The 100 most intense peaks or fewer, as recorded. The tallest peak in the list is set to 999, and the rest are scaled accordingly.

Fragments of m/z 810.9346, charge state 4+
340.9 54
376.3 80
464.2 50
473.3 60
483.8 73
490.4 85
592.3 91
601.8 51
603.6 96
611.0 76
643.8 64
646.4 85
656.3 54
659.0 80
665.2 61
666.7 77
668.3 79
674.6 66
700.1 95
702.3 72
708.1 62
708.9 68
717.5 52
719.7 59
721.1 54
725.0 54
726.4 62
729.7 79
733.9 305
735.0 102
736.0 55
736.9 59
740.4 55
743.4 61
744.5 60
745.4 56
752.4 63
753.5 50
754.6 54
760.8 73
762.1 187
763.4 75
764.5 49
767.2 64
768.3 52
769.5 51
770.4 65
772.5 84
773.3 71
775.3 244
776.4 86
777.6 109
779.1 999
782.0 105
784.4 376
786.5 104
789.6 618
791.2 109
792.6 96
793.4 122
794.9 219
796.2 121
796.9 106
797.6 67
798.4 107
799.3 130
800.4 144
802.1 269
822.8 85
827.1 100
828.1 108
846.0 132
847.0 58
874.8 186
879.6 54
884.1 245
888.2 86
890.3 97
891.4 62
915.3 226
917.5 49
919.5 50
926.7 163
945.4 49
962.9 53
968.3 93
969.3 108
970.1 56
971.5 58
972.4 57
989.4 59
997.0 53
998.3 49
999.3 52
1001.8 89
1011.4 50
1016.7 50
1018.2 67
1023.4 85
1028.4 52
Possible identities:
* [+229.1629]-EIHALASASK[+229.1629]PLASWTTQQGIQEC[+57.0215]R [firm]
Modifications: a TMT 6/10/11-plex tag on the N-terminus, a TMT 6/10/11-plex tag on K10 and carbamidomethylation on C24
Calculated mass: 3239.7127 Da
Precursor error: -1.0 ppm
Backbone bonds with an ion: 6 of 24
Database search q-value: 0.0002
Source protein: Peroxisomal acyl-coenzyme A oxidase 3 (ACOX3, O15254)
Measured neutral mass: 3239.709 Da
Peak labels: y(3)+ 464.2, y(4)+ 592.3, b(10)++ 733.9, b(18)+++ 784.4, b(5)+ 793.4, b(13)++ 874.8, b(21)+++ 884.1, y(15)++ 888.2, y(7)+ 890.3, y(7)+ 13C 891.4

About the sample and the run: Sampled organism(s): Homo sapiens. The sample: run type: fraction series; material: hiPSC-derived pancreatic endocrine cells and adult pancreatic islets (mixed in TMT pool); extract: basic pH reversed-phase peptide fraction. The peptides come from proteins digested with trypsin. Acquired on Orbitrap Fusion with CID. Fragment tolerance: 0.5 m/z.